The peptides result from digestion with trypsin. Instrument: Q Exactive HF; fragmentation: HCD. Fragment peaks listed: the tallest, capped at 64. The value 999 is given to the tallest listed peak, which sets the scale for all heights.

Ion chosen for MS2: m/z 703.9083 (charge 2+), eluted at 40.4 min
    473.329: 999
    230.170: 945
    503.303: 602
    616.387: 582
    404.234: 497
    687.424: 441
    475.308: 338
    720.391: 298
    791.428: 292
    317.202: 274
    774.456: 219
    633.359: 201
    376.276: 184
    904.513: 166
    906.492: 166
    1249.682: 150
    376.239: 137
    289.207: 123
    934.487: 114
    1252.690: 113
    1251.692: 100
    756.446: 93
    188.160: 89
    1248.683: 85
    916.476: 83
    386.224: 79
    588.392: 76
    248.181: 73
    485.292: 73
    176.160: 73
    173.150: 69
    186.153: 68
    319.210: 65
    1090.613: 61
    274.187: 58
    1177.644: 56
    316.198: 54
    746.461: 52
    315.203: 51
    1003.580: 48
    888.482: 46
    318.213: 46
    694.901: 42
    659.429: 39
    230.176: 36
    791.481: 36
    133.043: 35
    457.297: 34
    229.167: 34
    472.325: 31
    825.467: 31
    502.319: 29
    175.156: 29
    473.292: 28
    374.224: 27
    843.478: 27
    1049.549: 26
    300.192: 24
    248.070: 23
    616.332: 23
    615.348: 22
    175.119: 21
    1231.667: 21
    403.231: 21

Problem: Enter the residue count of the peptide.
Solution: A total of 9 residues.

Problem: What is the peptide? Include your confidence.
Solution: {"[TMT6plex]-SSVLASC[Carbamidomethyl]PK[TMT6plex]": "99%"}

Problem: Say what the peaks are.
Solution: {"imm. C(cam)": 133.043, "intact tag": 230.170, "int(SC[Carbamidomethyl])": 248.070, "a1": 289.207, "int(SVL)": 300.192, "b1": 317.202, "a2": 376.239, "y1": 376.276, "b2-H2O": 386.224, "b2": 404.234, "y2": 473.329, "a3": 475.308, "b3-H2O": 485.292, "b3": 503.303, "a4": 588.392, "y3-H2O": 615.348, "y3-NH3": 616.332, "b4": 616.387, "y3": 633.359, "a5": 659.429, "b5": 687.424, "parent-H2O^2": 694.901, "y4": 720.391, "a6": 746.461, "b6-H2O": 756.446, "b6": 774.456, "y5": 791.428, "y6": 904.513, "a7": 906.492, "b7-H2O": 916.476, "b7": 934.487, "y7": 1003.580, "y8": 1090.613}

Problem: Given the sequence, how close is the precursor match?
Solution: The calculated m/z comes out at 703.9075, for an error of +1.1 ppm.

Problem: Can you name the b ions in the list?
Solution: b1, b2, b3, b4, b5, b6 and b7.

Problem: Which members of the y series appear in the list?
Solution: y1, y2, y3, y4, y5, y6, y7 and y8.

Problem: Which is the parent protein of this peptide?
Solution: Transcription factor A, mitochondrial (TFAM, Q00059), residues 43 to 51.